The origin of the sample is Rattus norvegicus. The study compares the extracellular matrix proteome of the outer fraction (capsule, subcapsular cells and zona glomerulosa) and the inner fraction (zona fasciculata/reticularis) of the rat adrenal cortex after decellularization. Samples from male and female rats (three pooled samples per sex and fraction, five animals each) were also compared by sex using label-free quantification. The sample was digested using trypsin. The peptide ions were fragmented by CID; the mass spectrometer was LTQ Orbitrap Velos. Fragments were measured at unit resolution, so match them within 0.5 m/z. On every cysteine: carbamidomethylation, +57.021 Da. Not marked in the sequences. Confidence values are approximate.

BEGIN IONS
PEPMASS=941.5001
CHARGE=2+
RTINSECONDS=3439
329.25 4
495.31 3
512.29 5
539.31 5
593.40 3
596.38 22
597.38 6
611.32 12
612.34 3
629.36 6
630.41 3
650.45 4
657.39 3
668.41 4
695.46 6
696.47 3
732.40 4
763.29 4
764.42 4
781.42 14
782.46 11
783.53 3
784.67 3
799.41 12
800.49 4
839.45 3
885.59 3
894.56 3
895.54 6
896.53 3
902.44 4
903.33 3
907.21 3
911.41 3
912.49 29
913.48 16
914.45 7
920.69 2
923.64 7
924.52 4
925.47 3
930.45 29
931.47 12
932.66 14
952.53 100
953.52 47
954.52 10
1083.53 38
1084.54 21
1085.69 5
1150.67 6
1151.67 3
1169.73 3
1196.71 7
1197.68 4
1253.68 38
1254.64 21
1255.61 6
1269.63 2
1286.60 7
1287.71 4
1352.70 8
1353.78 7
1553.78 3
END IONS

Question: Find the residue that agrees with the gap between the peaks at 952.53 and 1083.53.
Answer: It works out to 131.00, which fits methionine (M) (residue mass 131.04).

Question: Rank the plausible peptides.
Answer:
#1 SGLGSQVGLMP(+15.99)GSVGPIGPR [99%]

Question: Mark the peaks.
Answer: 952.53: y10, 953.52: y10+i, 1253.68: y13, 1083.53: y11, 930.45: b10, 912.49: b10-H2O, 596.38: y6, 1084.54: y11+i, 1254.64: y13+i, 932.66: parent-H2O^2, 781.42: b9-H2O, 799.41: b9, 931.47: b10+i, 611.32: b7-H2O, 782.46: y8 or b9-NH3, 1352.70: y14, 1286.60: b14, 1196.71: y12, 1353.78: y14+i, 597.38: y6+i, 695.46: y7, 629.36: b7, 512.29: b6-H2O, 539.31: y5, 329.25: y3, 800.49: b9+i, 1197.68: y12+i, 1287.71: b14+i, 764.42: y8-H2O, 668.41: b8-H2O, 902.44: a10, 839.45: y9, 630.41: b7+i, 1553.78: b17, 696.47: y7+i, 1269.63: b14-NH3

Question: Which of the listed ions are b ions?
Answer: b7, b9, b10, b14 and b17.

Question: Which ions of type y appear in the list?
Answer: y3, y5, y6, y7, y9, y10, y11, y12, y13 and y14.

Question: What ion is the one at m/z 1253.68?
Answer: What appears at m/z 1253.68 is y13, namely the last 13 residues (GLMPGSVGPIGPR), charge 1+.

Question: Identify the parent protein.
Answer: Collagen type V alpha 2 chain (Col5a2, A0ABK0LY08), residues 204 to 223.